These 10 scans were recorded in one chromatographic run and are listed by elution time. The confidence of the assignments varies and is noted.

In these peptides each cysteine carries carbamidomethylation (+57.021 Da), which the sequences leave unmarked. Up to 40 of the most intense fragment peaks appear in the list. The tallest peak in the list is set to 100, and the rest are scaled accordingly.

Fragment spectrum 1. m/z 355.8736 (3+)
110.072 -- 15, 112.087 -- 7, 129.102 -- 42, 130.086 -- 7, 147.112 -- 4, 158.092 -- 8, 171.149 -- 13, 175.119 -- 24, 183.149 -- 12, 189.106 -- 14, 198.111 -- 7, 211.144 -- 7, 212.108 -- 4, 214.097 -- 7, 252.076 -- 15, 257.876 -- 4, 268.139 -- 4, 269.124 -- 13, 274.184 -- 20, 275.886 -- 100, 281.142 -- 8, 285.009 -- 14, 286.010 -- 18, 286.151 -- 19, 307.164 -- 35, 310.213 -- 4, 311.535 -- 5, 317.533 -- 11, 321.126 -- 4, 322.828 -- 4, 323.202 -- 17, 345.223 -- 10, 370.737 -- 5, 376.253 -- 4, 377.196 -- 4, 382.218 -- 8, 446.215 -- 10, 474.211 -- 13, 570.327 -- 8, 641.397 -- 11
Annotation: {"110.07": "immonium H", "112.09": "immonium R-NH3", "158.09": "y1-NH3", "175.12": "y1", "212.11": "b3^2+", "268.14": "b2-H2O", "269.12": "b2-NH3", "286.15": "b2", "382.22": "b6^2+"}
Peptide call: REHARLQR (60%) / something else (40%)

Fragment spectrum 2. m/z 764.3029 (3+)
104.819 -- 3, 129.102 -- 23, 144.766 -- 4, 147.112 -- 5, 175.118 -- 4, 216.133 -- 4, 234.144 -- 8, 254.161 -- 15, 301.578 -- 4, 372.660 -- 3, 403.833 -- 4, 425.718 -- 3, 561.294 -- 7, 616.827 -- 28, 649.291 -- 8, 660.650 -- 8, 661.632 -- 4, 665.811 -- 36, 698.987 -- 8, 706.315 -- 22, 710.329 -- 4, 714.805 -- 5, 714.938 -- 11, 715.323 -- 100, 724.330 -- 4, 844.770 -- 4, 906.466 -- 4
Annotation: -
Peptide call: not identified

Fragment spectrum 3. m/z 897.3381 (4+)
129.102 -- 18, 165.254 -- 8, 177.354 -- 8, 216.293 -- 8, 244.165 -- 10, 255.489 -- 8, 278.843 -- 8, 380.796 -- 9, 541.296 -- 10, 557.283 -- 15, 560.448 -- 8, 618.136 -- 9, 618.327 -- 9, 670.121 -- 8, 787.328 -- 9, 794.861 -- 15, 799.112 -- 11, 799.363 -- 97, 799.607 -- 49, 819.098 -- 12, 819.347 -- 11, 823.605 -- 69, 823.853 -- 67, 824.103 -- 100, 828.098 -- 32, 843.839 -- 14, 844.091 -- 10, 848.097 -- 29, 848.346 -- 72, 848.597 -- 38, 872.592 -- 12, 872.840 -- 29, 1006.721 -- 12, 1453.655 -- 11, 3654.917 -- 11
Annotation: -
Peptide call: no peptide assigned

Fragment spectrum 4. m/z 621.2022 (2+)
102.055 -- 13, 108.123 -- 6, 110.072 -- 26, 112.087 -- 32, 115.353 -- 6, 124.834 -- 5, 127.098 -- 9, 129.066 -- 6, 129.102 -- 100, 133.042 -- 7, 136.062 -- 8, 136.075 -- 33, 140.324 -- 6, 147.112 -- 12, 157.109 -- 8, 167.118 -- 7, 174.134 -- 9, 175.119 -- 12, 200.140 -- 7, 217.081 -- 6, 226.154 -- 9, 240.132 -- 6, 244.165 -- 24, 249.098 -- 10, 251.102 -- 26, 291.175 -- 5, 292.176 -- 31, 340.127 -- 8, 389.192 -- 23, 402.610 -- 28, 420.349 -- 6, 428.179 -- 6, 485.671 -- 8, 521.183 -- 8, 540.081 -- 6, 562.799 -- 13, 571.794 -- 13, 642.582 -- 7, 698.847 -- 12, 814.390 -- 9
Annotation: -
Peptide call: no peptide assigned

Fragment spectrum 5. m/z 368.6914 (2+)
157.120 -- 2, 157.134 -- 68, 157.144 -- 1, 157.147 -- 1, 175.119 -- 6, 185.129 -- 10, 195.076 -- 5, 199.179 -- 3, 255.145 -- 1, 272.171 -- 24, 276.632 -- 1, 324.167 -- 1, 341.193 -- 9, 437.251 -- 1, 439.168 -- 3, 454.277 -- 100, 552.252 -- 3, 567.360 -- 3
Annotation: -
Peptide call: unassigned

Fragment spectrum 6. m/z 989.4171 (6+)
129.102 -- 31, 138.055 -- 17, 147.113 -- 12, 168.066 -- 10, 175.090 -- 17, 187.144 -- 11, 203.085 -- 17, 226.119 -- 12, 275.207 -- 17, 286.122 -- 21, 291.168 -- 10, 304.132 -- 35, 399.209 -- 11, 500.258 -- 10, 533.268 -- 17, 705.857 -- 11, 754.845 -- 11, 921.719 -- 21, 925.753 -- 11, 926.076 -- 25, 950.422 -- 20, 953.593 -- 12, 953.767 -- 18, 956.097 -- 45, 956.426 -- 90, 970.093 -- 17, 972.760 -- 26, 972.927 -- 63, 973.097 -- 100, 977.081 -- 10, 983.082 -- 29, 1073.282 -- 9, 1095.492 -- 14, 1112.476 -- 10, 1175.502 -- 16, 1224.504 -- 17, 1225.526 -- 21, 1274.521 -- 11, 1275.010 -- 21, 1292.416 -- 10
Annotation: -
Peptide call: no reliable match

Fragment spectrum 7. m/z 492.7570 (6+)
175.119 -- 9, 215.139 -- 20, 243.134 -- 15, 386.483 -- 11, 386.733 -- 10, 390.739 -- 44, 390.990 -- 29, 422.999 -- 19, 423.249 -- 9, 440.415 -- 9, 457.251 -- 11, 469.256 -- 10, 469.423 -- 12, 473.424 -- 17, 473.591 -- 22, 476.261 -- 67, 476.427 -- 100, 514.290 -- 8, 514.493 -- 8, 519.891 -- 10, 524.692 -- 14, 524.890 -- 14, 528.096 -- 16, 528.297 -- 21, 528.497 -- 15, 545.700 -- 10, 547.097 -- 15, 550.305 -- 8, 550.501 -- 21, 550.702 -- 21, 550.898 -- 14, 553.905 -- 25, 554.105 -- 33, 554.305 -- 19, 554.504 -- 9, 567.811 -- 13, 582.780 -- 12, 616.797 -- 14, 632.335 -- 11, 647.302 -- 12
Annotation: -
Peptide call: unidentified

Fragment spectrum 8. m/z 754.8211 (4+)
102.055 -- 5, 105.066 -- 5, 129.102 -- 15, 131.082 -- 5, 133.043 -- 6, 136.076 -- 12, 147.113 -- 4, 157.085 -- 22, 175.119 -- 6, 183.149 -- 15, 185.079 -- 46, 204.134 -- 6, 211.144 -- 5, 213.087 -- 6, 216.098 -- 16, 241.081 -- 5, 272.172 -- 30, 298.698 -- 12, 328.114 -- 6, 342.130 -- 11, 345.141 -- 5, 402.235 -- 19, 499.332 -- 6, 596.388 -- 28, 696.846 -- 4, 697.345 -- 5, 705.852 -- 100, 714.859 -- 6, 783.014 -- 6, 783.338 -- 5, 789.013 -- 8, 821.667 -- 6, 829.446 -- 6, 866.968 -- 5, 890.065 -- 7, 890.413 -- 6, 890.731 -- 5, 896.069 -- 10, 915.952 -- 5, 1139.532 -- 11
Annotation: -
Peptide call: unknown

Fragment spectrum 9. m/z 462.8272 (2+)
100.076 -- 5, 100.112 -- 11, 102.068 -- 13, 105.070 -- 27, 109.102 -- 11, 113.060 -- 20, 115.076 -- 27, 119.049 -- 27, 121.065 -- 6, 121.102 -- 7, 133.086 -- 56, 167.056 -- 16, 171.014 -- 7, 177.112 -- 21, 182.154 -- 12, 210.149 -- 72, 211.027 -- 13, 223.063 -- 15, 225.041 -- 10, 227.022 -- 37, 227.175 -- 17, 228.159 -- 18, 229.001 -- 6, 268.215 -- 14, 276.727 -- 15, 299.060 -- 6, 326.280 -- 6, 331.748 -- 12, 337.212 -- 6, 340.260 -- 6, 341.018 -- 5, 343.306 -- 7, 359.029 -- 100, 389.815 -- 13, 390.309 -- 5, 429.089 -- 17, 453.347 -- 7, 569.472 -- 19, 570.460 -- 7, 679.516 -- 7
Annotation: {"227.18": "b2", "340.26": "b3", "453.35": "b4", "679.52": "b6"}
Peptide call: LLLLIINI (60%) / something else (40%)

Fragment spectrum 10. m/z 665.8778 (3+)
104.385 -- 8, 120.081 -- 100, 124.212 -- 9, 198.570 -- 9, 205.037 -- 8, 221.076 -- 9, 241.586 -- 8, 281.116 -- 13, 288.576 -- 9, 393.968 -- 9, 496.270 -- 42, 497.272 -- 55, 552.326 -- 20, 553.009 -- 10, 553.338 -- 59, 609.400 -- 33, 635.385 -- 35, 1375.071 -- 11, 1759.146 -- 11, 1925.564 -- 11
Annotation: -
Peptide call: unassigned

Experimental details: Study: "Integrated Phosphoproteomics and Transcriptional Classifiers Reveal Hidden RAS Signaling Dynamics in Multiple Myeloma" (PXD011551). Organism: Homo sapiens. Proteolysis was carried out with trypsin. The spectra come from Q Exactive Plus, and fragmentation was by HCD.